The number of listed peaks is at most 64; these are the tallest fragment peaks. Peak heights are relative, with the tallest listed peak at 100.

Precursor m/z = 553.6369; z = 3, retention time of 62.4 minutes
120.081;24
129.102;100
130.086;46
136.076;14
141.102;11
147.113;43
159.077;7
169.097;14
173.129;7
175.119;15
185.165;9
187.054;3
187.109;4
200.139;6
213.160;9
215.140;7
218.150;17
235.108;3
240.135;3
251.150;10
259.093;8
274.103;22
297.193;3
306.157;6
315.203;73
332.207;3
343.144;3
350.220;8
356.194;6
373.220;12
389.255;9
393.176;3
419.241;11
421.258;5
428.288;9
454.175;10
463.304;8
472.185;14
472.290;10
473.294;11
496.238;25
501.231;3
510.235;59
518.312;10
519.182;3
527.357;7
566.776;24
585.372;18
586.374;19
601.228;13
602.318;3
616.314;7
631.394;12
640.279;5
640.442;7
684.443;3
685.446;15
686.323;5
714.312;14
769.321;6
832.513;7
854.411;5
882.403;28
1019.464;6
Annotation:
| m/z | ion |
|---|---|
| 147.113 | y1+ |
| 218.150 | y2+ |
| 315.203 | y3+ |
| 428.288 | y4+ |
| 527.357 | y5+ |
| 640.442 | y6+ |
| 389.255 | y7++ |
| 473.294 | y9++ |
| 343.144 | b3+ |
| 472.185 | b4+ |
| 601.228 | b5+ |
| 714.312 | b6+ |
| 882.403 | b8+ |
| 1019.464 | b9+ |
| 510.235 | b9++ |
| 566.776 | b10++ |
| 616.314 | b11++ |
| 129.102 | y1-H2O+ |
| 130.086 | y1-NH3+ |
| 200.139 | y2-H2O+ |
| 297.193 | y3-H2O+ |
| 454.175 | b4-H2O+ |
| 501.231 | b9-H2O++ |
| 187.054 | a2+ |
| 686.323 | a6+ |
| 854.411 | a8+ |
| 141.102 | int PA-CO |
| 169.097 | int PA |
| 185.165 | int LV-CO |
| 213.160 | int LV |
| 251.150 | int HL |
| 259.093 | int EE |
| 306.157 | int PAH |
| 350.220 | int HLV |
| 419.241 | int LPAH |
| 421.258 | int AHLV |
| 463.304 | int HLVI |
| 518.312 | int PAHLV |
| 631.394 | int PAHLVI |
Top hit: C[Pyro-carbamidomethyl]AKEELPAHLVIPAK (prob. 70%)
Neutral mass: 1657.889 Da

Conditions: The analysed material came from Treponema denticola ATCC 35405. Sample details: strain: ATCC 35405. Enzyme: trypsin. Setup: Q Exactive, HCD.